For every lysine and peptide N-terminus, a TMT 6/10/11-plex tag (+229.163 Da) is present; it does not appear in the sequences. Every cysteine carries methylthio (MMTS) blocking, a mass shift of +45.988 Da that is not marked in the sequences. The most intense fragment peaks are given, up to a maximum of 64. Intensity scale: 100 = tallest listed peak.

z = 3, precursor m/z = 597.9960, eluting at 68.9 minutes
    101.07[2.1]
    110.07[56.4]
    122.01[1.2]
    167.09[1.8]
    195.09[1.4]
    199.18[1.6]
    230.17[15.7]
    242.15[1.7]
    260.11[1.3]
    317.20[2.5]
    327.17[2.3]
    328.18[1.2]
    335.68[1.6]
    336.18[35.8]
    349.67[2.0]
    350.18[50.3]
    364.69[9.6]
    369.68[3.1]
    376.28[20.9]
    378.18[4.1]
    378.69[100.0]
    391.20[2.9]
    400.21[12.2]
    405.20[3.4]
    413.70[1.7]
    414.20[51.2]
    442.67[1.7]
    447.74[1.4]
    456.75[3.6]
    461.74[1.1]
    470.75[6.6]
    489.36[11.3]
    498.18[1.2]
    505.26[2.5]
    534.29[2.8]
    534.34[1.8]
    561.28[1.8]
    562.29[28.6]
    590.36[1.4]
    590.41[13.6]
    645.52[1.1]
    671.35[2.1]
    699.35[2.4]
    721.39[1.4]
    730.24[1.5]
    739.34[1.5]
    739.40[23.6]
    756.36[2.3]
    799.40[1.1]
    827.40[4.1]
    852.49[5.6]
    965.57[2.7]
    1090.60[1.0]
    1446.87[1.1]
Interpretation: SMGGHGALICTLK (confidence 0.99)
Modifications: only the fixed ones | Monoisotopic mass: 1790.9611 Da | Order taken from the database: M2-G3
Peak identities:
    101.07[2.1] (unassigned)
    110.07[56.4] (immonium H)
    122.01[1.2] (unassigned)
    167.09[1.8] (internal-GH-CO)
    195.09[1.4] (internal-GH)
    199.18[1.6] (unassigned)
    230.17[15.7] (intact tag)
    242.15[1.7] (internal-GAL)
    260.11[1.3] (unassigned)
    317.20[2.5] (b1)
    327.17[2.3] (unassigned)
    328.18[1.2] (unassigned)
    335.68[1.6] (unassigned)
    336.18[35.8] (unassigned)
    349.67[2.0] (unassigned)
    350.18[50.3] (b5++)
    364.69[9.6] (unassigned)
    369.68[3.1] (b6-H2O++)
    376.28[20.9] (y1)
    378.18[4.1] (unassigned)
    378.69[100.0] (b6++)
    391.20[2.9] (unassigned)
    400.21[12.2] (unassigned)
    405.20[3.4] (b7-H2O++)
    413.70[1.7] (unassigned)
    414.20[51.2] (b7++)
    442.67[1.7] (unassigned)
    447.74[1.4] (unassigned)
    456.75[3.6] (unassigned)
    461.74[1.1] (b8-H2O++)
    470.75[6.6] (b8++)
    489.36[11.3] (y2)
    498.18[1.2] (unassigned)
    505.26[2.5] (b3)
    534.29[2.8] (a4)
    534.34[1.8] (unassigned)
    561.28[1.8] (unassigned)
    562.29[28.6] (b4)
    590.36[1.4] (unassigned)
    590.41[13.6] (y3)
    645.52[1.1] (unassigned)
    671.35[2.1] (a5)
    699.35[2.4] (b5)
    721.39[1.4] (y4-H2O)
    730.24[1.5] (unassigned)
    739.34[1.5] (unassigned)
    739.40[23.6] (y4)
    756.36[2.3] (b6)
    799.40[1.1] (a7)
    827.40[4.1] (b7)
    852.49[5.6] (y5)
    965.57[2.7] (y6)
    1090.60[1.0] (unassigned)
    1446.87[1.1] (unassigned)

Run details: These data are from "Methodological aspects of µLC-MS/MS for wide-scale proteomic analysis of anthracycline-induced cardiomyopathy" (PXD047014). Source organism: Oryctolagus cuniculus. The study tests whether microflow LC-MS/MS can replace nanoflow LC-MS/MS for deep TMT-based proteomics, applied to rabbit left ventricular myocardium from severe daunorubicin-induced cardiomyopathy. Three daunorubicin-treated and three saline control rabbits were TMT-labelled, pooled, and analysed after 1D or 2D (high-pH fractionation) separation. Conditions of this sample: strain: New Zealand White; material: left ventricular myocardium; tmt channels: daunorubicin-treated and saline control, 3 animals each. Proteins were proteolysed with trypsin. The mass spectrometer used was Q Exactive, with HCD as the fragmentation method.